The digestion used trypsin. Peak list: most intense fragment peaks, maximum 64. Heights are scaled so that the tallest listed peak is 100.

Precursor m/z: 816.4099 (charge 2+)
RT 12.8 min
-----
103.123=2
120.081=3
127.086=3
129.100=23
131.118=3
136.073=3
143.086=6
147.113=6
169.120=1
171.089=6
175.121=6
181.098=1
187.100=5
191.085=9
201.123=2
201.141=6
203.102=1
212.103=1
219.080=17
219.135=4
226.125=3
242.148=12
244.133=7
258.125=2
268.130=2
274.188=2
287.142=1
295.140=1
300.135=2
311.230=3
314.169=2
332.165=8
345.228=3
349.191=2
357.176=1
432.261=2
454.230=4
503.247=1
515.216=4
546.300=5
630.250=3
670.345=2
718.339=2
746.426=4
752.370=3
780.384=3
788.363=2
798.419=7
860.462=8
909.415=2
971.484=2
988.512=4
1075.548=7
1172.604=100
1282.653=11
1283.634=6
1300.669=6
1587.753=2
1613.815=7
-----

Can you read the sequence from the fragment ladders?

The precursor sits at m/z 816.4099 with charge 2+, so the neutral mass is 1630.805 Da.

Start at 19.018 (water plus a proton) and follow the y series from the C-terminus:
y1 175.121: +156.103 = R
y2 274.188: +99.067 = V
y4 432.261: +158.073 = a mass that would fit A + S, or G + T
y5 546.300: +114.039 = N
y7 746.426: +200.126 = a mass that would fit L/I + S, or T + V
y8 860.462: +114.036 = N
y9 988.512: +128.050 = Q
y10 1075.548: +87.036 = S
y11 1172.604: +97.056 = P
y12 1300.669: +128.065 = Q
What remains between the final y ion and the whole peptide (MH+)? 331.14 = an open gap

The b series is read from the N-terminus and starts from a proton (1.007):
b2 219.080: +218.073 = a mass that would fit A + M(+15.99), or M + S
b3 332.165: +113.085 = L/I

Sequence with mass gaps: (218.073 Da)LQPSQN(200.126 Da)N(158.073 Da)VR. L = Leu or Ile.

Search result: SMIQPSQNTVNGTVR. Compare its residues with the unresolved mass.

SM weighs 218.073, for the gap of 218.073.
TV weighs 200.116, for the gap of 200.126.
GT weighs 158.069, for the gap of 158.073.
Its calculated mass is 1630.810 Da, and the precursor gives 1630.805.

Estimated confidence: 0.99
What each peak is: 175.121 [y1 +R], 274.188 [y2 +V], 432.261 [y4 +GT], 546.300 [y5 +N], 746.426 [y7 +TV], 860.462 [y8 +N], 988.512 [y9 +Q], 1075.548 [y10 +S], 1172.604 [y11 +P], 1300.669 [y12 +Q], 219.080 [b2 +SM], 332.165 [b3 +I], 971.484 [y9-NH3], 1282.653 [y12-H2O], 1283.634 [y12-NH3], 191.085 [a2], 201.123 [internal-TV], 242.148 [internal-IQ]